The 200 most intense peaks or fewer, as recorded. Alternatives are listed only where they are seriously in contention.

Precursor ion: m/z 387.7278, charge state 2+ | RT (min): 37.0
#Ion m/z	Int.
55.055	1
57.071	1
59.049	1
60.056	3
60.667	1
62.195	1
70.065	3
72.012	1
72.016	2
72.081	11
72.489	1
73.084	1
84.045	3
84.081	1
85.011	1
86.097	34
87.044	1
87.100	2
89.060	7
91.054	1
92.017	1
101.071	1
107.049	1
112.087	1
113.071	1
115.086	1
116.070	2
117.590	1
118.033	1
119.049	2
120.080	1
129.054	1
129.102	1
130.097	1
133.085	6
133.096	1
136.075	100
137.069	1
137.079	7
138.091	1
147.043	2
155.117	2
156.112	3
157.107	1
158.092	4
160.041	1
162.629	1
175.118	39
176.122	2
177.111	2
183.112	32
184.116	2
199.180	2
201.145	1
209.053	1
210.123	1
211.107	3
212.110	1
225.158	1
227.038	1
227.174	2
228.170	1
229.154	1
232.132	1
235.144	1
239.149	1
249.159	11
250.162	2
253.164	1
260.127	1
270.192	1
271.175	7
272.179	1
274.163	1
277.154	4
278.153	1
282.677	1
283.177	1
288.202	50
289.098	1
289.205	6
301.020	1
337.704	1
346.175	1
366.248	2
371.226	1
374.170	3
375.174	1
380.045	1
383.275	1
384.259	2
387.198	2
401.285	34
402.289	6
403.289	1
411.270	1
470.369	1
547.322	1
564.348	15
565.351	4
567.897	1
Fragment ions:
ion	m/z
y1	175.118
y2	288.202
y3	401.285
b3	260.127
b4	374.170
y1-18	157.107
y1-17	158.092
y2-18	270.192
y2-17	271.175
y3-18	383.275
y3-17	384.259
a3	232.132
a4	346.175
internal-LL-28	199.180
internal-LL	227.174
immonium L/I	86.097
immonium R-17	112.087
immonium L/I isotope	87.100
y1 isotope	176.122
y2-17 isotope	272.179
y2 isotope	289.205
b4 isotope	375.174
y3 isotope	402.289
y3 2nd isotope	403.289
Top hit: SATNLLR
Confidence: more likely than not, 70%
Also possible: anything else [less likely, 30%]
Neutral mass: 773.441 Da

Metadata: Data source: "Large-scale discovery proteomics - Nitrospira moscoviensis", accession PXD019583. The sample originates from Nitrospira moscoviensis. Sample conditions: run type: fraction series; strain: M-1; genome: NZ_CP011801.1; material: cells; medium: NOB mineral salts medium with nitrite; setting: membrane bioreactor, steady state; extract: soluble protein fraction, high pH reversed-phase fractionated; fraction: high pH fraction 3. The proteins underwent trypsin digestion. Instrument used: Q Exactive.